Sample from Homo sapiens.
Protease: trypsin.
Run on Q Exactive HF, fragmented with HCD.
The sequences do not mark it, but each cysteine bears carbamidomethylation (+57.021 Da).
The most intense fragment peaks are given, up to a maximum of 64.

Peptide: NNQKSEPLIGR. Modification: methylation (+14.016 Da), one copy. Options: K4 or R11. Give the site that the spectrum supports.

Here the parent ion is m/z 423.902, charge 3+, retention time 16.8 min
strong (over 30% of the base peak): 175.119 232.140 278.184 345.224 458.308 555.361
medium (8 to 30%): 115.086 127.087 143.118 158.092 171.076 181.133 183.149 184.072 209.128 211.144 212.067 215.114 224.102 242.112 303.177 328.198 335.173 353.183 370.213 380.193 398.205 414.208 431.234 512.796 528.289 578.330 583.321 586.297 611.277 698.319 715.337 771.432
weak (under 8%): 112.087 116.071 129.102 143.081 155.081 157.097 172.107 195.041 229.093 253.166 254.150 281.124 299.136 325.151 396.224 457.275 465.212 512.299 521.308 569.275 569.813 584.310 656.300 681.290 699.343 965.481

Supporting ion data: y3 at 345.224, y4 at 458.308 and y5 at 555.361. Fit: K4, not R11. The modification sits at K4, so the peptide is NNQK(+14.02)SEPLIGR.

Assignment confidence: fairly high, 90%
What each peak is:
imm. R-NH3	112.09
y1-NH3	158.09
y1	175.12
internal PL-CO	183.15
internal PL	211.14
b2-NH3	212.07
y2-NH3	215.11
b2	229.09
y2	232.14
y5++	278.18
y3-NH3	328.20
y3	345.22
y8++	457.28
y4	458.31
y9-H2O++	512.30
y9-NH3++	512.80
y9++	521.31
y5	555.36
y10-NH3++	569.81
y10++	578.33
b5	586.30
b6	715.34
y7	771.43